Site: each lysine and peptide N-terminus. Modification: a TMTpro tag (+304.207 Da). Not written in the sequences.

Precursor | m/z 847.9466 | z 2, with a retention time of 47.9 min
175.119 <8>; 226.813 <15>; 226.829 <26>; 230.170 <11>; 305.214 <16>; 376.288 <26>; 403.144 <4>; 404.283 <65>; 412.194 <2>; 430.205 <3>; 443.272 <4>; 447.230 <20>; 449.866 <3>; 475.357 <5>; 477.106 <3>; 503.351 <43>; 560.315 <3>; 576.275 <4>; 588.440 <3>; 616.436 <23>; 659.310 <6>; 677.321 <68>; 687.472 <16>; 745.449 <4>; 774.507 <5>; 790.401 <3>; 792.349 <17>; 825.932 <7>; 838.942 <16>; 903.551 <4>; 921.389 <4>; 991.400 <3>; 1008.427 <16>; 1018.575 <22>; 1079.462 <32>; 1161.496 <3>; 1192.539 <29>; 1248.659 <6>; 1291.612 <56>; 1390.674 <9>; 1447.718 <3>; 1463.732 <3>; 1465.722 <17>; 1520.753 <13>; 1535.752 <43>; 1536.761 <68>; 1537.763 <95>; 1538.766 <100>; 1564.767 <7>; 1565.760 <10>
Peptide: VVIASEDTEQGSR
Conf.: confident, 99%
Mods: only the fixed ones | Molecular formula: C64[13C]7H120N18[15N]2O27 | Bond coverage: 10 of 12 | Organism: Bdellovibrio bacteriovorus
Peak identities:
y1	175.119
tag ion	305.214
a1	376.288
int(ASED)	403.144
b1	404.283
y4-NH3	430.205
y4	447.230
a2	475.357
b2	503.351
y5	576.275
a3	588.440
b3	616.436
y6-H2O	659.310
y6	677.321
b4	687.472
b5	774.507
y7	792.349
parent-H2O 2+	838.942
b6	903.551
y8	921.389
y9-NH3	991.400
y9	1008.427
b7	1018.575
y10	1079.462
y11	1192.539
b9	1248.659
y12	1291.612

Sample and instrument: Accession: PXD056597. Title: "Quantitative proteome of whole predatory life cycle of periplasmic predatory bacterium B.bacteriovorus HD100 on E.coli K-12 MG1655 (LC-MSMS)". Species of origin: Bdellovibrio bacteriovorus HD100. Experimental condition: strain: HD100 and K-12 MG1655; material: cell pellet; genotype: wild type; medium: Ca/HEPES buffer. Proteins were digested with trypsin. Measurements were performed with Orbitrap Fusion Lumos as the instrument.